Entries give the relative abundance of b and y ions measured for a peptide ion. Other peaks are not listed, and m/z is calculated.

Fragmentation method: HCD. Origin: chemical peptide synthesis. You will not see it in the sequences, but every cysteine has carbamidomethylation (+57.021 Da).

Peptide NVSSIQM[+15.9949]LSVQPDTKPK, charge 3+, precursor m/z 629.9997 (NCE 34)
685.388=999 [y6]
214.119=470 [b2]
244.166=470 [y2]
999.547=420 [y9]
473.308=280 [y4]
837.940=220 [y15²⁺]
1112.631=210 [y10]
912.515=200 [y8]
813.446=140 [y7]
147.113=120 [y1]
372.261=120 [y3]
1259.666=100 [y11]
694.366=80 [y12²⁺]
301.151=60 [b3]
343.198=60 [y6²⁺]
588.335=60 [y5]
794.424=60 [y14²⁺]
629.325=40 [b6]
750.908=40 [y13²⁺]
776.361=40 [b7]
976.477=30 [b9]
1387.725=30 [y12]
500.277=20 [y9²⁺]
501.267=20 [b5]
871.443=20 [b16²⁺]
889.445=20 [b8]

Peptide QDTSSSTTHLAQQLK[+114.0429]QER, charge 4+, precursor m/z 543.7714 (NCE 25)
580.971=999 [y14³⁺]
609.982=729 [y15³⁺]
674.358=699 [y4]
432.220=430 [y3]
551.960=410 [y13³⁺]
643.664=260 [y16³⁺]
787.442=250 [y5]
827.437=170 [y13²⁺]
870.953=170 [y14²⁺]
244.093=150 [b2]
629.289=140 [b12²⁺]
682.873=140 [y10²⁺]
394.225=120 [y5²⁺]
304.162=110 [y2]
337.683=110 [y4²⁺]
175.119=100 [y1]
522.950=100 [y12³⁺]
557.802=100 [y8²⁺]
682.007=100 [y17³⁺]
455.585=90 [y10³⁺]
614.344=90 [y9²⁺]
783.921=90 [y12²⁺]
915.501=90 [y6]
693.318=80 [b13²⁺]
733.397=80 [y11²⁺]
914.469=80 [y15²⁺]
458.254=70 [y6²⁺]
749.860=70 [b14²⁺]
565.260=50 [b11²⁺]
345.140=40 [b3]
522.283=40 [y7²⁺]
489.267=30 [y11³⁺]
473.199=20 [b9²⁺]

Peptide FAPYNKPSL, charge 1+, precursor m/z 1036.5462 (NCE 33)
818.441=999 [y7]
316.187=959 [y3]
444.282=889 [y4]
558.325=270 [y5]
219.113=250 [b2]
479.229=250 [b4]
721.367=210 [b6]
593.272=170 [b5]

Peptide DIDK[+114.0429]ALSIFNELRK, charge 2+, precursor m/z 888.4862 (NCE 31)
1006.568=999 [y8]
1119.652=779 [y9]
1190.689=719 [y10]
806.452=669 [y6]
774.431=509 [y12²⁺]
716.917=430 [y11²⁺]
919.536=370 [y7]
770.404=240 [b6]
657.320=220 [b5]
659.383=200 [y5]
416.298=180 [y3]
830.973=180 [y13²⁺]
586.283=170 [b4]
147.113=150 [y1]
815.433=120 [b13²⁺]
545.341=100 [y4]
303.214=90 [y2]
344.145=60 [b3]

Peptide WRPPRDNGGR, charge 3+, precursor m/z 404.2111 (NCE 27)
434.723=999 [y8²⁺]
343.188=182 [b2]
404.714=182 [b6²⁺]
403.205=91 [y4]

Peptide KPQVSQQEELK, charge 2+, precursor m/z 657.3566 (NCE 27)
593.309=999 [y10²⁺]
260.197=400 [y2]
1054.516=270 [b9]
147.113=220 [y1]
226.155=210 [b2]
1185.611=210 [y10]
861.431=190 [y7]
1088.558=160 [y9]
1167.600=160 [b10]
960.500=130 [y8]
453.282=120 [b4]
527.762=120 [b9²⁺]
389.239=80 [y3]
925.474=80 [b8]
354.214=70 [b3]
584.304=60 [b10²⁺]
463.241=40 [b8²⁺]
518.282=40 [y4]
668.373=40 [b6]
796.431=40 [b7]
544.783=30 [y9²⁺]
646.341=30 [y5]
774.399=30 [y6]
398.719=20 [b7²⁺]
540.314=20 [b5]

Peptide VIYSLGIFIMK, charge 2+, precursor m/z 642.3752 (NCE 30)
1071.591=999 [y9]
213.160=500 [b2]
908.527=410 [y8]
708.411=390 [y6]
821.495=220 [y7]
538.306=180 [y4]
278.153=100 [y2]
391.237=70 [y3]
147.113=60 [y1]
651.390=50 [y5]
376.223=40 [b3]
463.255=40 [b4]
1184.675=40 [y10]
536.299=20 [y9²⁺]

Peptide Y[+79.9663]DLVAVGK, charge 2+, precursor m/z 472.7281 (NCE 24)
374.240=999 [y4]
204.134=819 [y2]
473.308=490 [y5]
586.392=390 [y6]
472.148=370 [b3]
303.203=290 [y3]
359.064=210 [b2]
642.253=190 [b5]
571.216=130 [b4]
701.419=110 [y7]
741.322=60 [b6]
147.113=40 [y1]
293.700=10 [y6²⁺]

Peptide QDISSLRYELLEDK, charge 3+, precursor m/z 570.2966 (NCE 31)
676.856=999 [y11²⁺]
633.340=377 [y10²⁺]
262.140=322 [y2]
733.398=289 [y12²⁺]
147.113=189 [y1]
790.912=133 [y13²⁺]
589.824=122 [y9²⁺]
244.093=89 [b2]
391.182=78 [y3]
504.266=78 [y4]
533.282=78 [y8²⁺]
617.350=78 [y5]
909.456=33 [y7]
357.177=22 [b3]
746.393=22 [y6]
781.888=22 [b13²⁺]

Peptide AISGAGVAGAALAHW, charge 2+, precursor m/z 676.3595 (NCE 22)
796.410=999 [y8]
725.373=669 [y7]
584.299=609 [y13²⁺]
952.500=539 [y10]
556.309=380 [b7]
1167.591=350 [y13]
400.219=270 [b5]
185.128=260 [b2]
627.346=260 [b8]
597.314=150 [y5]
895.478=150 [y9]
457.241=140 [b6]
1080.558=140 [y12]
526.277=130 [y4]
342.156=120 [y2]
272.160=110 [b3]
413.193=110 [y3]
668.352=110 [y6]
1023.537=90 [y11]
540.783=70 [y12²⁺]
574.315=70 [b14²⁺]
755.405=70 [b10]
329.182=60 [b4]
826.442=60 [b11]
205.097=40 [y1]
640.841=40 [y14²⁺]
684.367=40 [b9]
939.526=30 [b12]
512.272=20 [y11²⁺]
1010.563=20 [b13]
1147.622=20 [b14]
476.754=10 [y10²⁺]

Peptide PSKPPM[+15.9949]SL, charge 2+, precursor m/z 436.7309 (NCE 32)
560.275=999 [y5]
775.402=509 [y7]
132.102=180 [y1]
219.134=170 [y2]
688.370=130 [y6]
463.222=110 [y4]
185.092=100 [b2]
327.668=80 [b6²⁺]
313.187=70 [b3]
254.150=50 [b5²⁺]

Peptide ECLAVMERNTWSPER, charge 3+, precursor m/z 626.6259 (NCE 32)
738.357=999 [y12²⁺]
702.838=769 [y11²⁺]
794.899=719 [y13²⁺]
653.304=649 [y10²⁺]
175.119=180 [y1]
290.081=170 [b2]
488.246=130 [y4]
523.262=110 [y8²⁺]
401.214=100 [y3]
587.784=100 [y9²⁺]
674.326=100 [y5]
889.416=60 [y7]
874.914=50 [y14²⁺]
403.165=40 [b3]
775.373=20 [y6]
474.202=10 [b4]

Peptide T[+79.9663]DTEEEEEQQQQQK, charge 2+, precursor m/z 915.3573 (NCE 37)
916.448=999 [y7]
787.406=789 [y6]
531.289=739 [y4]
1045.491=729 [y8]
275.171=599 [y2]
659.347=599 [y5]
403.230=549 [y3]
1303.576=549 [y10]
1174.533=539 [y9]
147.113=460 [y1]
398.096=310 [b3]